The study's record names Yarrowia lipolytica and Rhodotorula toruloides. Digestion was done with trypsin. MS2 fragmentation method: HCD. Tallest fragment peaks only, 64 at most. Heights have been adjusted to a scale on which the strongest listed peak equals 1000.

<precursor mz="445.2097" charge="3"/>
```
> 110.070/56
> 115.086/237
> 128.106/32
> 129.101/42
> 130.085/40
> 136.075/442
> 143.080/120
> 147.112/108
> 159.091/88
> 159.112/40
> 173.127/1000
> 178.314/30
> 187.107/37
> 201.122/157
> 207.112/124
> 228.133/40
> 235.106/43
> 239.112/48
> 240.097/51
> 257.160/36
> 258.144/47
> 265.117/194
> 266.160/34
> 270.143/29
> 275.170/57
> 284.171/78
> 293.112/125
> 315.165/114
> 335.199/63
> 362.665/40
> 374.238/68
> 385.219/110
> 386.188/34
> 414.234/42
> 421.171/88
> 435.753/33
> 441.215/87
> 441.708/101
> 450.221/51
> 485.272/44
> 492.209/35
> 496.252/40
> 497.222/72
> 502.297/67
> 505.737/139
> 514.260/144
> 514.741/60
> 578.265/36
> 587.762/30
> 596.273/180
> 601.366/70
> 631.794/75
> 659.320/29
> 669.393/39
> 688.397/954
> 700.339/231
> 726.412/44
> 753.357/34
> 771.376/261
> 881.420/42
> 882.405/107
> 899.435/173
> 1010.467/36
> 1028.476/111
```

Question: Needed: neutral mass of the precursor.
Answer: 1332.607 Da [(m/z − 1.00728) × 3].

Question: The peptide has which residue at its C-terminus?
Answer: K = lysine.

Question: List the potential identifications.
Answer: AAYEQAWETHK
How sure: 0.99

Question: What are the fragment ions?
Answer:
Imm-H: 110.07
a2: 115.09
y1-H2O: 129.10
y1-NH3: 130.09
Imm-Y: 136.08
b2: 143.08
y1: 147.11
Imm-W: 159.09
int. AY-CO: 207.11
int. AY: 235.11
int. TH: 239.11
int. YE-CO: 265.12
y2-H2O: 266.16
y2: 284.17
int. YE: 293.11
y3: 385.22
y6²⁺: 386.19
int. YEQ: 421.17
y7-H2O²⁺: 441.22
y7-NH3²⁺: 441.71
y7²⁺: 450.22
int. AYEQ: 492.21
y4-H2O: 496.25
y8-H2O²⁺: 505.74
y4: 514.26
y8²⁺: 514.74
y9-NH3²⁺: 587.76
y9²⁺: 596.27
y10²⁺: 631.79
y5: 700.34
y6: 771.38
y7-H2O: 881.42
y7-NH3: 882.41
y7: 899.44
y8-H2O: 1010.47
y8: 1028.48

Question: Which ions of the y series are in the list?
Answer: y1, y2, y3, y4, y5, y6, y7, y8, y9 and y10.

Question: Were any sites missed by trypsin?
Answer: None were missed.

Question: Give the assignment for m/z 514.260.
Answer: Peak at m/z 514.260, assigned y4: the last 4 residues (ETHK), charge 1+.